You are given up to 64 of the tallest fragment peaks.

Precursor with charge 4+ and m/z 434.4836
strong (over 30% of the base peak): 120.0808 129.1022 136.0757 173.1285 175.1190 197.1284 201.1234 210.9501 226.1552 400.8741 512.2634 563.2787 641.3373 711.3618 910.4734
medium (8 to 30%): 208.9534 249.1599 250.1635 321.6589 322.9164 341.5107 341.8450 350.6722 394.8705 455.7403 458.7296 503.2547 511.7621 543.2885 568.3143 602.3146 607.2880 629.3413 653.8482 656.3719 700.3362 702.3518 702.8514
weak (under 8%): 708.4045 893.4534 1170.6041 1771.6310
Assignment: LSLDGNPKPIHGTTER (confidence 99%)
PTMs: none | Chemical formula: C74H123N23O25 | Error: -0.4 ppm | From protein: SPATS2-like protein (SPATS2L, Q9NUQ6) | Protein positions: 158-173 | Protein's organism: Homo sapiens | Precursor neutral mass: 1733.905 Da
Fragment assignments: 173.1285 a2; 175.1190 y1; 201.1234 b2; 226.1552 int. PK; 350.6722 y6 2+; 455.7403 y8 2+; 563.2787 y5; 568.3143 y10 2+; 653.8482 y12 2+; 700.3362 y6; 702.3518 y13-H2O 2+; 702.8514 y13-NH3 2+; 711.3618 y13 2+; 893.4534 y8-NH3; 910.4734 y8

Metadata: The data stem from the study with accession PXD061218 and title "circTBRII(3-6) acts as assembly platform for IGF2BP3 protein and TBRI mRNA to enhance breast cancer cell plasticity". The sample was taken from Homo sapiens. Sample details: strain: MDA-MB-231; material: cell lysate; extract: RNA pull-down with biotinylated antisense probe, on-bead tryptic digest. Enzymatic digestion was performed using trypsin. Run on Orbitrap Exploris 480, fragmented with HCD.